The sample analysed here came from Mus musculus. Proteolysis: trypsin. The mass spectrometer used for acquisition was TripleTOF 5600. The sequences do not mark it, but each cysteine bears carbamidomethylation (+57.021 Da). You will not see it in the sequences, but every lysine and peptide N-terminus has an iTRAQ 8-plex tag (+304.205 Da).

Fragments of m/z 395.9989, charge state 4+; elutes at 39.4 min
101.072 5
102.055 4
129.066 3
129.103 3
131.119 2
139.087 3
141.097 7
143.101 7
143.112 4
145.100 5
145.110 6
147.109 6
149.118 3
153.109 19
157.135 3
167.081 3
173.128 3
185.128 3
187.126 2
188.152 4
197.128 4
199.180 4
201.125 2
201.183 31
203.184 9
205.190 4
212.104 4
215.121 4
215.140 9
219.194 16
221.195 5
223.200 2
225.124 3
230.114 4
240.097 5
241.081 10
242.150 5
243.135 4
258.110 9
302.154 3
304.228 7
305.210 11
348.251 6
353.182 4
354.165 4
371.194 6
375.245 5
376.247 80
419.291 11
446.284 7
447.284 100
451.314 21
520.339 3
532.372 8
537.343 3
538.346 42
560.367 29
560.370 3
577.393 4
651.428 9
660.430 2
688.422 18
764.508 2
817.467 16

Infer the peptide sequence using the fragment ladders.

The uncharged mass of the precursor at m/z 395.9989 (4+) is 1579.966 Da.

y series read C-terminus first; origin at water plus a proton (19.018):
y1 451.314: +432.296 = K(+304.21)
y2 538.346: +87.032 = S
y3 651.428: +113.082 = L/I
y4 764.508: +113.080 = L/I
Taking the last y ion from MH+ leaves 816.47 = residues not identified by this step

b ladder (N-terminus first), start = proton (1.007):
b1 376.247: +375.240 = A with the terminal +304.21
b2 447.284: +71.037 = A
b3 560.370: +113.086 = L/I
b4 688.422: +128.052 = Q
b5 817.467: +129.045 = E

Calculated mass 1579.976 Da; matched peptide AALQELLSK. The mass differences alone cannot distinguish L from I.

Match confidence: 99%
Ion assignments:
451.314 → y1
538.346 → y2
651.428 → y3
764.508 → y4
376.247 → b1
447.284 → b2
560.370 → b3
688.422 → b4
817.467 → b5
520.339 → y2-H2O
348.251 → a1
419.291 → a2
532.372 → a3
660.430 → a4
185.128 → int. AL
242.150 → int. LQ
102.055 → immonium E
305.210 → tag ion